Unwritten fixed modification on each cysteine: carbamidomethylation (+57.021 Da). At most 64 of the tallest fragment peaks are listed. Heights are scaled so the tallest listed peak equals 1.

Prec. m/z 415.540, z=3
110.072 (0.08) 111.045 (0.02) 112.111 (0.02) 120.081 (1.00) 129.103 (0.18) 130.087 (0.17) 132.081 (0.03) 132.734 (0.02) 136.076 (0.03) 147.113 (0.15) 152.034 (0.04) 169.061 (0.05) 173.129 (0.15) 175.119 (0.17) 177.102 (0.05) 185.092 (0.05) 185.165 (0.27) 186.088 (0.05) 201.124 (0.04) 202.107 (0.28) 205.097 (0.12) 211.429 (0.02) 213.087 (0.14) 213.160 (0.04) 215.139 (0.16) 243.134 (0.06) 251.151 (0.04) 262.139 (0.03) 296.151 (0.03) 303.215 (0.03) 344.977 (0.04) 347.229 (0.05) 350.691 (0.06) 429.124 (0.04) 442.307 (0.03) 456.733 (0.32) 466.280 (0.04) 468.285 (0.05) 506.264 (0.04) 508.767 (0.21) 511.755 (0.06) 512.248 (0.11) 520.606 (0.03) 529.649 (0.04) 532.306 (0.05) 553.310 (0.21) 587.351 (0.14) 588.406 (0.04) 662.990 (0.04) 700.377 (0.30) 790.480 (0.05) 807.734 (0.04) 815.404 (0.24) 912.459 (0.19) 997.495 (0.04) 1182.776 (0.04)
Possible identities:
- FGQPDFSYKR	0.99
PTMs: none; Molecular formula: C58H81N15O16; Monoisotopic mass: 1243.5986 Da; Matched intensity: 53%; Cleavages seen: 8 of 9; Species: Homo sapiens; Neutral mass: 1243.598 Da; Stretches of unproven order: F1-G2
Peak annotations: [(120.081, "immonium F"), (136.076, "immonium Y"), (175.119, "y1"), (177.102, "a2"), (185.092, "int. PD-CO"), (186.088, "int. GQ"), (205.097, "b2"), (213.087, "int. PD"), (303.215, "y2"), (350.691, "y5++"), (456.733, "y7++"), (466.280, "y3"), (511.755, "y8-H2O++"), (512.248, "y8-NH3++"), (553.310, "y4"), (700.377, "y5"), (815.404, "y6"), (912.459, "y7")]

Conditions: organism=Homo sapiens. Fragment ions were generated by HCD.